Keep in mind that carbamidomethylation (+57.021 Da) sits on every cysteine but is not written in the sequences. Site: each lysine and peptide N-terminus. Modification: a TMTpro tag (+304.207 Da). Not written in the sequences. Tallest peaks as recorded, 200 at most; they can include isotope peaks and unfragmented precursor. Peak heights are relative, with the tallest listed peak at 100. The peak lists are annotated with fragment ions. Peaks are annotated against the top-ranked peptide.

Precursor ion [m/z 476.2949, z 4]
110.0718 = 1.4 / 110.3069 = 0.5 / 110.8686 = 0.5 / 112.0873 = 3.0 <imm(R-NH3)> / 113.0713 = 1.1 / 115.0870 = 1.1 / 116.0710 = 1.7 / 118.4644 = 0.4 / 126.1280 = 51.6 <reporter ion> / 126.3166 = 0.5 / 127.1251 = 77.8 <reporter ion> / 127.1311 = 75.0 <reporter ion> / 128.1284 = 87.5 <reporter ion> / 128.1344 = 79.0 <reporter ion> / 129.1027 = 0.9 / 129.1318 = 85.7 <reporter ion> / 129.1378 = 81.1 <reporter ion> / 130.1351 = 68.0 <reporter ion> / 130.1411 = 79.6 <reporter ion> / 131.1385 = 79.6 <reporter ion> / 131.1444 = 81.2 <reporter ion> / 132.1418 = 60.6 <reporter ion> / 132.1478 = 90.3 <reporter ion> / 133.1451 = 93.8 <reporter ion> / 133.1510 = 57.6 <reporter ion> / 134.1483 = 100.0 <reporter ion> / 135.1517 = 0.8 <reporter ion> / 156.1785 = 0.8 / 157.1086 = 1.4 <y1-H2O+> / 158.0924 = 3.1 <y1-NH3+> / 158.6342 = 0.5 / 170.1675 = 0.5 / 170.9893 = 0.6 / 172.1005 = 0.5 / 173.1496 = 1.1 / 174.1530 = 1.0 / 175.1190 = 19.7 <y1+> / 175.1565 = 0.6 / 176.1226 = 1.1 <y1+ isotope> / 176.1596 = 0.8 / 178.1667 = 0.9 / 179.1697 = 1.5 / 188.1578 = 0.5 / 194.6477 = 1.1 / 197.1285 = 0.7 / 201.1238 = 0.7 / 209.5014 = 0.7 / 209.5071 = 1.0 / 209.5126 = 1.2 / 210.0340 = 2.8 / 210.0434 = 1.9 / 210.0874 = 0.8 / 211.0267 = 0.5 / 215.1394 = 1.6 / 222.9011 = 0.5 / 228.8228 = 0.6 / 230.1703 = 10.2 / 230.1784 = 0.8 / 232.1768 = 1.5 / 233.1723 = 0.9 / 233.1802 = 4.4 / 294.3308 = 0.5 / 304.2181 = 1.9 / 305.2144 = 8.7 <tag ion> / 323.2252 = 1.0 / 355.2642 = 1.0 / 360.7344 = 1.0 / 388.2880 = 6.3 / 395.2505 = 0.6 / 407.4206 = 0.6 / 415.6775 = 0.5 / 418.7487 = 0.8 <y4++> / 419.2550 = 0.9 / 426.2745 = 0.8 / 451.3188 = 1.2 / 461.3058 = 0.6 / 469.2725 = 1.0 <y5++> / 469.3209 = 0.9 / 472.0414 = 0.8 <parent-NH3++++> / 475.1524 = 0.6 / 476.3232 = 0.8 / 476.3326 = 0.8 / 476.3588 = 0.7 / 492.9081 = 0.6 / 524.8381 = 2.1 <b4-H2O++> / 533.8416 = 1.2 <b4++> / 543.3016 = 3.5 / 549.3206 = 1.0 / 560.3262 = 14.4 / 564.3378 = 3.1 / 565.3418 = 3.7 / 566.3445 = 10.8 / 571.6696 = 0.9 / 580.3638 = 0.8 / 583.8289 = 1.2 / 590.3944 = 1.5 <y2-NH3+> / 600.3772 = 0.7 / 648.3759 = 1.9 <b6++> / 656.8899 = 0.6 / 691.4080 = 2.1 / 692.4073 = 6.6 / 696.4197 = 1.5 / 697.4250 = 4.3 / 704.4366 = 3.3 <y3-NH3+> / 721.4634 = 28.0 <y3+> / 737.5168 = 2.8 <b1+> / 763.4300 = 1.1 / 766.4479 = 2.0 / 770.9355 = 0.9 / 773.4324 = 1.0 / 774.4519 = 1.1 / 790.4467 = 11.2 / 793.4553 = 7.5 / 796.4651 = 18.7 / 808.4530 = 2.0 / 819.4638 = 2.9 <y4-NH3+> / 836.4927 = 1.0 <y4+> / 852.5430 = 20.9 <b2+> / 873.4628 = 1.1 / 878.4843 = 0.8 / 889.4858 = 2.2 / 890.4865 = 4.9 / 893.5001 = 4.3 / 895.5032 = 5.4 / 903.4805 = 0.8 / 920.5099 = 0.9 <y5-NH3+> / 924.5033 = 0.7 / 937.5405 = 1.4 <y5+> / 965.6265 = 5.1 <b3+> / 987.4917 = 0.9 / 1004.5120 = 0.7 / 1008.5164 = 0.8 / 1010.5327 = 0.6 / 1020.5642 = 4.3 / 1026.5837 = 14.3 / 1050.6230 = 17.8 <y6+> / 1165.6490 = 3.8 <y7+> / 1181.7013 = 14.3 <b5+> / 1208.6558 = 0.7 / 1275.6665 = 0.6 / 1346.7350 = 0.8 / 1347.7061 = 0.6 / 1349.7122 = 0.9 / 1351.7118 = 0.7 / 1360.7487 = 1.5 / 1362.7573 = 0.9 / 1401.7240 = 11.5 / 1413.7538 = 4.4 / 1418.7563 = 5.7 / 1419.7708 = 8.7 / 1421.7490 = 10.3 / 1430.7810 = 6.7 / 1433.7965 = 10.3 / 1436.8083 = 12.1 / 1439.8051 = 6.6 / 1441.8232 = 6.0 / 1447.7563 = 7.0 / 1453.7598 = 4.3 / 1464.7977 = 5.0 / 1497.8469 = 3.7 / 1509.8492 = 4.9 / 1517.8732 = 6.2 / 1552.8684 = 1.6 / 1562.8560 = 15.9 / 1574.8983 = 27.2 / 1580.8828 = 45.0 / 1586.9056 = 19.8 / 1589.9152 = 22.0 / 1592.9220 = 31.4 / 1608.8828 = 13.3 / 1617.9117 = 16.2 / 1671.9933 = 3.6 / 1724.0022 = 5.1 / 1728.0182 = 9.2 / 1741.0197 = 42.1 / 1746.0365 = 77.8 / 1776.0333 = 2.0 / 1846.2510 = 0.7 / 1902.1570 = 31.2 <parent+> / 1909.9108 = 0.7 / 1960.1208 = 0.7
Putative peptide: KDITDNKR - secure
Modifications: only the fixed ones | Theoretical neutral mass: 1901.1516 Da | Matched intensity: 68%

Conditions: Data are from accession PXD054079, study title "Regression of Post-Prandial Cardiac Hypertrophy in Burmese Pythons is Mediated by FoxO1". Species: Python bivittatus. The sample: material: heart ventricle tissue; mixed: pooled feeding timepoints (TMT multiplex). The peptides come from proteins digested with trypsin. Mass spectrometer: Q Exactive HF-X. Fragments with a clear isotope pattern were recalculated as singly charged ions.